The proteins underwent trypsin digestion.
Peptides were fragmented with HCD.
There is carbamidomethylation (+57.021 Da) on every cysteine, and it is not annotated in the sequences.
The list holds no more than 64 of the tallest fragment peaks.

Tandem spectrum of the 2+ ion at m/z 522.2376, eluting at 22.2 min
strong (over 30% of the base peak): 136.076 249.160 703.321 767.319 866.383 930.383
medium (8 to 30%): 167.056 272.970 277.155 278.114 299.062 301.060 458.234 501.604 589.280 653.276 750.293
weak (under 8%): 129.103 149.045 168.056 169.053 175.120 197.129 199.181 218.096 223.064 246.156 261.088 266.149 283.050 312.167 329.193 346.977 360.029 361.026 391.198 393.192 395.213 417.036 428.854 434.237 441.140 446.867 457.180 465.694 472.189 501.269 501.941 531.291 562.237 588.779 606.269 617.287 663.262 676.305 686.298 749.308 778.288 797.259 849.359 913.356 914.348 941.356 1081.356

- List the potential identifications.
  IYNMEM(+15.99)AR (confident, 98%)

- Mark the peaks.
  136.076: Imm-Y | 175.120: y_1 | 246.156: y_2 | 249.160: a_2 | 277.155: b_2 | 278.114: internal YN | 329.193: y_3-CH4SO | 391.198: b_3 | 393.192: y_3 | 457.180: y_7-NH3^2 | 458.234: y_4-CH4SO | 465.694: y_7^2 | 589.280: y_5-CH4SO | 653.276: y_5 | 703.321: y_6-CH4SO | 749.308: y_6-H2O | 750.293: y_6-NH3 | 767.319: y_6 | 866.383: y_7-CH4SO | 913.356: y_7-NH3 | 930.383: y_7

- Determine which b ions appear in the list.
  b2 and b3.

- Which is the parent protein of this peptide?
  Small ribosomal subunit protein bS21m (MRPS21, P82921), residues 63 to 70.